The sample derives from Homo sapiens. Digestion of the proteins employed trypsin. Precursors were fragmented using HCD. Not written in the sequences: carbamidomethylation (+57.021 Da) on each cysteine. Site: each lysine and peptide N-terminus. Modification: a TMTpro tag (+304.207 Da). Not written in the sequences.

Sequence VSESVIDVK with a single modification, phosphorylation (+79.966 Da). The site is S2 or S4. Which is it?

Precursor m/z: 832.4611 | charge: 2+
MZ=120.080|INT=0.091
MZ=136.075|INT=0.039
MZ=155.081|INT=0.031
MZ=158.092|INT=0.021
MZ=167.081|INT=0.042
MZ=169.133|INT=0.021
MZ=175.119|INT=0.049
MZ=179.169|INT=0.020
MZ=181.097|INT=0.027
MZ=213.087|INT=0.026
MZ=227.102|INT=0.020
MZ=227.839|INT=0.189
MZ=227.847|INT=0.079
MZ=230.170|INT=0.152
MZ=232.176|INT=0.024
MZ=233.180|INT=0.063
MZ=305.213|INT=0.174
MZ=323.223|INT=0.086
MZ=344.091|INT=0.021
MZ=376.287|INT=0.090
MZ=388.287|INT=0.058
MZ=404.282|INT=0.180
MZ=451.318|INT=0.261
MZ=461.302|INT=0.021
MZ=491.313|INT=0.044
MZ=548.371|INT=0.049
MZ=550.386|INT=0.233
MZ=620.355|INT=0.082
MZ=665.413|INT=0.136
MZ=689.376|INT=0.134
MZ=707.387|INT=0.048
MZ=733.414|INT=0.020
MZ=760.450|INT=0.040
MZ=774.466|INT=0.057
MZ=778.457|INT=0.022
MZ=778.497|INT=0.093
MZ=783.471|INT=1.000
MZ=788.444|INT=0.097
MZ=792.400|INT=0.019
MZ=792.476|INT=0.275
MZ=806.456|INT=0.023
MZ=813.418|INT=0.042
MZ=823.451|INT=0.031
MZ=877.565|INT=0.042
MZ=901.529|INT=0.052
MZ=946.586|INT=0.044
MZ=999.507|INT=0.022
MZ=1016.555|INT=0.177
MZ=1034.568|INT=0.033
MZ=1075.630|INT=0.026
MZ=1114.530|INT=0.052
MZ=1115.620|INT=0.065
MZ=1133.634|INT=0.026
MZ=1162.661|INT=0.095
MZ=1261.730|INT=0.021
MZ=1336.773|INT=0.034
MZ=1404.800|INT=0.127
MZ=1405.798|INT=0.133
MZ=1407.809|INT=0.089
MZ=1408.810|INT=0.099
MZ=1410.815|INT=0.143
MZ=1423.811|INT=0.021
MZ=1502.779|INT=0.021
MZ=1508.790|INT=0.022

A fit to b2 at 491.313 and b3 at 620.355 is obtained with S4 and not with S2. The modification is on S4: VSES(ph)VIDVK.

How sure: 99%
Assigned peaks:
- 305.213: tag ion
- 376.287: a1
- 404.282: b1
- 451.318: y1
- 491.313: b2
- 550.386: y2
- 620.355: b3
- 665.413: y3
- 689.376: b4-H3PO4
- 778.497: y4
- 783.471: prec-H3PO4(2+)
- 788.444: b5-H3PO4
- 823.451: prec-H2O(2+)
- 877.565: y5
- 901.529: b6-H3PO4
- 946.586: y6-H3PO4
- 999.507: b6
- 1016.555: b7-H3PO4
- 1075.630: y7-H3PO4
- 1114.530: b7
- 1115.620: b8-H3PO4
- 1162.661: y8-H3PO4